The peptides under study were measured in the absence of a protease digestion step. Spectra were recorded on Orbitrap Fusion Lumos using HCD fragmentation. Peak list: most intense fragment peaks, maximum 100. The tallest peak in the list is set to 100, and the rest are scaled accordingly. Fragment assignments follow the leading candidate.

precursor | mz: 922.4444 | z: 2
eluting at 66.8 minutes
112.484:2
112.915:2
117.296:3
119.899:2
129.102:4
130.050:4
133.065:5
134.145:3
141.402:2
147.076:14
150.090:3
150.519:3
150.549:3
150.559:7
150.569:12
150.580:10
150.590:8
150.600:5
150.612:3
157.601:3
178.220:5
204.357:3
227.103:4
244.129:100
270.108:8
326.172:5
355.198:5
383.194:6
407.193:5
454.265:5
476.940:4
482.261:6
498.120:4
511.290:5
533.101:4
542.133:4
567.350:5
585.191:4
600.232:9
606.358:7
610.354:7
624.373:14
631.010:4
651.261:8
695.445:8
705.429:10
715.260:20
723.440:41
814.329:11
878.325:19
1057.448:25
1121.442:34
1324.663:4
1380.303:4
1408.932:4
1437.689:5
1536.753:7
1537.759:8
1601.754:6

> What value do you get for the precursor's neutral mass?
Result 1842.874 Da; calc: (m/z − 1.00728) × 2.

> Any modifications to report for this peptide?
Yes - oxidation on M10.

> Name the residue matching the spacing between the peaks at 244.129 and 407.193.
Delta = 163.064; match: tyrosine (Y) (residue mass 163.063).

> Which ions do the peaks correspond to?
147.076 y1 | 244.129 y2 | 407.193 y3 | 651.261 y5 | 1121.442 y9 | 270.108 b3 | 383.194 b4 | 511.290 b5 | 624.373 b6 | 723.440 b7 | 1437.689 b13 | 130.050 y1-NH3 | 227.103 y2-NH3 | 1057.448 y9-CH4SO | 606.358 b6-H2O | 705.429 b7-H2O | 1536.753 b14-CH4SO | 355.198 a4 | 695.445 a7 | 326.172 PDL internal | 454.265 PDLK internal | 567.350 PDLKL internal | 600.232 PPM[Oxidation]EE internal | 715.260 PPM[Oxidation]EED internal | 1537.759 b14-CH4SO 13C

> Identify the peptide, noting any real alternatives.
GPDLKLVPPM[Oxidation]EEDYPQ
Estimated confidence: very strong

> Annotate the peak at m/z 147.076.
m/z 147.076 = y1; the last residue (Q), charge 1+.

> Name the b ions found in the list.
b3, b4, b5, b6, b7 and b13.

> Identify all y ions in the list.
y1, y2, y3, y5 and y9.